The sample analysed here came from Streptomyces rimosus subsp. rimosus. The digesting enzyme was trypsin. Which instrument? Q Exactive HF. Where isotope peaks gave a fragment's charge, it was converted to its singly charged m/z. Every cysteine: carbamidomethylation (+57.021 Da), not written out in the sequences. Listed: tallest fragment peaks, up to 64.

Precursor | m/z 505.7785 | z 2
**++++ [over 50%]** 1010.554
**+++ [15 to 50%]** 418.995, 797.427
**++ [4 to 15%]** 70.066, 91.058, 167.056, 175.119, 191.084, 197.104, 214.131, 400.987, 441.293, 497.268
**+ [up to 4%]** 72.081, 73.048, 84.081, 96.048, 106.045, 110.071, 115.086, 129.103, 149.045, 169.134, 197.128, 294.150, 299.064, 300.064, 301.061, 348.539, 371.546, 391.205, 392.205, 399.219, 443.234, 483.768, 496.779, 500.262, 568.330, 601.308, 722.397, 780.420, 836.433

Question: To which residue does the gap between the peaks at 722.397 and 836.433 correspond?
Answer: The two peaks differ by 114.036; this matches asparagine (N), residue mass 114.043.

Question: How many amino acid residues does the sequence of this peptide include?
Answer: 10 amino acid residues.

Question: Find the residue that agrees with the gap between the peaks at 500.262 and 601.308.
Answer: gap=101.046; residue=threonine (T); residue mass=101.048

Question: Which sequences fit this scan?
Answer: GRPVTGPGNR
Conf.: 0.99

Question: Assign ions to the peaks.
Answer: y1 at 175.119, y4 at 443.234, y5 at 500.262, y6 at 601.308, y8 at 797.427, y8^2 at 399.219, b2 at 214.131, b6 at 568.330, b8 at 722.397, b9 at 836.433, b2-17 at 197.104, precursor-18^2 at 496.779, precursor-17^2 at 497.268, precursor at 1010.554, P immonium at 70.066, V immonium at 72.081

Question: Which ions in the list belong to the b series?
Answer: b2, b6, b8 and b9.